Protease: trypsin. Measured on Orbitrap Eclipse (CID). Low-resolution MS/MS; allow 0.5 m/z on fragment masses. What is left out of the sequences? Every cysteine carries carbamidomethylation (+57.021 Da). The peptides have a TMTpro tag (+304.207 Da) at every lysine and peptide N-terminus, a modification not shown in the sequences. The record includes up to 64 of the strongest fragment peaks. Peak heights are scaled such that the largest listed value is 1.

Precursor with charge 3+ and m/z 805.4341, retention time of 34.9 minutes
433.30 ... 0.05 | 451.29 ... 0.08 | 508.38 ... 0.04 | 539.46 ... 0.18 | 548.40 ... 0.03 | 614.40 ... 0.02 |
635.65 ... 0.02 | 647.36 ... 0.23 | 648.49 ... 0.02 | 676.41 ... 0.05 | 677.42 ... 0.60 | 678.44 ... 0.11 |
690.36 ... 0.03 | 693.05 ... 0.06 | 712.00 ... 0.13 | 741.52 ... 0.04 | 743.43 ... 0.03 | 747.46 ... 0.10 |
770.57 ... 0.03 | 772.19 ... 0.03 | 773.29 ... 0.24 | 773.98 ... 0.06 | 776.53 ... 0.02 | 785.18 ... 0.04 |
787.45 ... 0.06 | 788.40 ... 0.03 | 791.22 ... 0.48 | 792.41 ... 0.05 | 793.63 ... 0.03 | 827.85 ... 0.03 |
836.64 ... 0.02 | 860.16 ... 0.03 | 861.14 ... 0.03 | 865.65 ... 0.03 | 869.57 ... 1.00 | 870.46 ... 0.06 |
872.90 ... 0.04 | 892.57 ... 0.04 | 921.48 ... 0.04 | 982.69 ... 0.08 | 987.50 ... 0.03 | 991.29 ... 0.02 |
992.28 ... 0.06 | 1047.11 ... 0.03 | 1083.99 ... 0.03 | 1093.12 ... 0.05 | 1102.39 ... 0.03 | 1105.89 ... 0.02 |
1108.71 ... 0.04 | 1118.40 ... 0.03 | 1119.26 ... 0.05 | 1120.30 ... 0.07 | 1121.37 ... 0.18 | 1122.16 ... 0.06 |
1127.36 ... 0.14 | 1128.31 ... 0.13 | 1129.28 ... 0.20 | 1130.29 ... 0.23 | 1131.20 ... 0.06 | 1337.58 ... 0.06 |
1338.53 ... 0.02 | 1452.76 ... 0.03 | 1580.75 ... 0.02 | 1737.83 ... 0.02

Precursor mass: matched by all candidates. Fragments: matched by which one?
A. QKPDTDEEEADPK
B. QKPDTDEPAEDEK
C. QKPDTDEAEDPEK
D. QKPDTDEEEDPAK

Choice C, QKPDTDEAEDPEK.

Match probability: 0.99
Peak labels: 869.57 (b10²⁺) | 677.42 (y3) | 647.36 (b6²⁺) | 1121.37 (y7) | 539.46 (b4²⁺) | 712.00 (b7²⁺) | 678.44 (y3+i) | 747.46 (b8²⁺) | 451.29 (y1) | 1337.58 (y9) | 921.48 (y5) | 1452.76 (y10) | 865.65 (b2) | 1737.83 (b10) | 1338.53 (y9+i)